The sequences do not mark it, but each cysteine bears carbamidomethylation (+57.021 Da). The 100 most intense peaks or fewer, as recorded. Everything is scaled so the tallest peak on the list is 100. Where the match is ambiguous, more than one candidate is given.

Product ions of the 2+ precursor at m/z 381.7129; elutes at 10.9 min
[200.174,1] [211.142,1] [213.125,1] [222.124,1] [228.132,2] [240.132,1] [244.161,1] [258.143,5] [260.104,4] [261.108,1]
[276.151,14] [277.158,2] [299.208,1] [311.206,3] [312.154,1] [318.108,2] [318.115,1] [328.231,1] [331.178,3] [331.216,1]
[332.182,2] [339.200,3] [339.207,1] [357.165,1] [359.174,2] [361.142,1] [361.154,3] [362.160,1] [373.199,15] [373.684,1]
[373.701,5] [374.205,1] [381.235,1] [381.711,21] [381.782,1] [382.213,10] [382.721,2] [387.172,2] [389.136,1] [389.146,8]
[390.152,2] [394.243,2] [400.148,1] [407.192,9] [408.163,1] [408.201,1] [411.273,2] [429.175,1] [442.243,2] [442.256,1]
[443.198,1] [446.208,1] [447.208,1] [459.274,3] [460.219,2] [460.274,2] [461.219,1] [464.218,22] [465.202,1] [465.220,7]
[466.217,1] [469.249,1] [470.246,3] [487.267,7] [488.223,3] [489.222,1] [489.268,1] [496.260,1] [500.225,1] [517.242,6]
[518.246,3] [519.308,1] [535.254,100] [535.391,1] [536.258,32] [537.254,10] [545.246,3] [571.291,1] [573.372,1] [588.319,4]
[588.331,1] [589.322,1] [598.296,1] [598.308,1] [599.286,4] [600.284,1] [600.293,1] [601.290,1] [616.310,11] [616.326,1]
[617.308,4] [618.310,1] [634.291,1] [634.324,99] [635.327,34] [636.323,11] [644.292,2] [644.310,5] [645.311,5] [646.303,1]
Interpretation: KVAGMEK
Assignment confidence: secure, 99%
Alternative assignments: n/a
Mods: none | Formula: C32H59N9O10S | Calculated mass: 761.4106 Da | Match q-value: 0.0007
Fragment assignments:
y2	276.151
y3	407.192
y4	464.218
y5	535.254
y6	634.324
b3	299.208
b5	487.267
b6	616.310
y2-18	258.143
y4-18	446.208
y5-18	517.242
b2-17	211.142
b4-17	339.200
b5-18	469.249
b5-17	470.246
b6-18	598.308
b6-17	599.286
a2	200.174
a5	459.274
a6	588.319
parent-17^2	373.199
parent^2	381.711
internal VAG	228.132
internal AGM	260.104
internal GME	318.108
internal VAGM	359.174
internal AGME	389.146
internal AGM M+1	261.108
parent-17^2 M+1	373.701
parent-17^2 M+2	374.205
parent^2 M+1	382.213
internal AGME M+1	390.152
a5 M+1	460.274
y4 M+1	465.220
y5-18 M+1	518.246
y5 M+1	536.258
a6 M+1	589.322
b6-17 M+1	600.293
b6 M+1	617.308
b6 M+2	618.310
y6 M+1	635.327

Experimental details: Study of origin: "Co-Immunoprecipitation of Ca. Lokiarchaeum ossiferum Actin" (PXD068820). The material is from Candidatus Lokiarchaeum ossiferum. The study asks which proteins interact with the archaeal actin homologue (Lokiactin) in the Asgard archaeon Candidatus Lokiarchaeum ossiferum, as part of work on actin-dependent protrusion dynamics and crawling motility. Formaldehyde-crosslinked enrichment cultures were lysed, and Lokiactin complexes were immunoprecipitated with an anti-Lokiactin antibody, with IgG beads as the negative control, in replicate pull-downs. Sample details: material: formaldehyde-crosslinked cell lysate; treatment: IgG beads (control); extract: immunoprecipitation, on-bead digest. For digestion, trypsin was used. Instrument for these spectra: timsTOF HT.